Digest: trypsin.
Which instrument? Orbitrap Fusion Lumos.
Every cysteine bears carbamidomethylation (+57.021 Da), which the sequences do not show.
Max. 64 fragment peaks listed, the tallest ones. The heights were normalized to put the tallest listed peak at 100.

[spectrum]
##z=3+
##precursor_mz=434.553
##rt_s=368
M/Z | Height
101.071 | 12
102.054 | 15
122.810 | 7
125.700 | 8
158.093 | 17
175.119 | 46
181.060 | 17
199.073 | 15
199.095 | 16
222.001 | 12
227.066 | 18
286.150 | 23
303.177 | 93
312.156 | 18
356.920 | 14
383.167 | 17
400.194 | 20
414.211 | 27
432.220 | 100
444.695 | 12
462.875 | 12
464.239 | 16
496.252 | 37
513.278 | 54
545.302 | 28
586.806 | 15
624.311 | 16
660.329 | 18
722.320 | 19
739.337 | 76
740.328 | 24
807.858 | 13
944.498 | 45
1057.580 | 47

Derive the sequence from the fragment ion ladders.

Converting the precursor at m/z 434.553 (3+) to neutral mass gives 1300.637 Da.

y-ion ladder, read starting at the C-terminus, from H2O plus a proton (19.018):
y1 175.119: +156.101 = R
y2 303.177: +128.058 = Q
y3 432.220: +129.043 = E
y4 545.302: +113.082 = L/I
y5 660.329: +115.027 = D
y7 944.498: +284.169 = tentatively Q + R, order unknown
y8 1057.580: +113.082 = L/I
From the last y ion to the whole peptide (MH+): 244.06 = tentatively D + E, order unknown

These steps get as far as [244.06]L[284.169]DLEQR, leaving the gaps open. Each L may be isoleucine.

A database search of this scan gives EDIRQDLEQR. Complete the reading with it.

The gap of 244.06 is ED, calculated 244.070.
The gap of 284.169 is RQ, calculated 284.160.
Whole peptide: calculated 1300.637 Da, measured 1300.637.

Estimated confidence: very high, 99%
Fragment matches: 175.119 = y1, 303.177 = y2, 432.220 = y3, 545.302 = y4, 660.329 = y5, 944.498 = y7, 1057.580 = y8, 586.806 = y9++, 158.093 = y1-NH3, 286.150 = y2-NH3, 414.211 = y3-H2O, 464.239 = y7-NH3++, 227.066 = b2-H2O, 496.252 = b4-H2O, 624.311 = b5-H2O, 739.337 = b6-H2O, 740.328 = b6-NH3, 102.054 = a1, 400.194 = int(RQD), 513.278 = int(DIRQ), 101.071 = imm Q